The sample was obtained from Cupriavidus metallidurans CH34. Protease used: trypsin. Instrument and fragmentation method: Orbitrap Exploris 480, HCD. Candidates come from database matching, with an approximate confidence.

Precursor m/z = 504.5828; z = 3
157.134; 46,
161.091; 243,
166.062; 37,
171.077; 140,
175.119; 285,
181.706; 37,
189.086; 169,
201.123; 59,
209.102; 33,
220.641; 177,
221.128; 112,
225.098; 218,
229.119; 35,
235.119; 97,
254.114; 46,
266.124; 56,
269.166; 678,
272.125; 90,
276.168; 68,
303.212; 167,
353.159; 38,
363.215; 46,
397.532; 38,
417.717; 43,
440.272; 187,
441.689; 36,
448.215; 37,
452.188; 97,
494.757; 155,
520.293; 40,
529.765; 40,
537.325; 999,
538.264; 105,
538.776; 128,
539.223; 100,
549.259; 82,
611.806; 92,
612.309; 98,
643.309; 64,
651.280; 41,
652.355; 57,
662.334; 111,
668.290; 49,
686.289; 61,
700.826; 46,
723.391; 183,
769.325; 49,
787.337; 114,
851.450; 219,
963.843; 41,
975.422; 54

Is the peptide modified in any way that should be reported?
No.

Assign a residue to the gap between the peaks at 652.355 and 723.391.
With a residue mass of 71.037, alanine (A) matches the gap of 71.036.

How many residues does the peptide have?
13 residues.

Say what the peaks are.
y1 +R = 175.119 | y2 +K = 303.212 | y3 +H = 440.272 | y3^2 = 220.641 | y4 +P = 537.325 | y4^2 = 269.166 | y5 +D = 652.355 | y6 +A = 723.391 | y7 +Q = 851.450 | y8^2 +H = 494.757 | y9^2 +S = 538.264 | y10^2 +F = 611.806 | y11^2 +T = 662.334 | b2 +ST = 189.086 | b9 = 975.422 | y4-NH3 = 520.293 | y7-NH3^2 = 417.717 | y9-NH3^2 = 529.765 | b2-H2O = 171.077 | b3-H2O = 272.125 | a2 = 161.091 | int SH = 225.098 | int PH = 235.119 | int HQ = 266.124 | int SHQ = 353.159 | int PHK = 363.215 | int HQAD = 452.188 | y10^2 13C = 612.309

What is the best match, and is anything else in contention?
STTFSHQADPHKR - 0.99

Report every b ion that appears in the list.
b2 and b9.

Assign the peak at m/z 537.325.
m/z 537.325 is due to y4, that is, the last 4 residues (PHKR), charge 1+.

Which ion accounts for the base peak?
m/z 537.325 represents y4, namely the last 4 residues (PHKR), charge 1+.

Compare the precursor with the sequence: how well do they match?
The theoretical m/z is 504.5832, which gives an error of -0.7 ppm.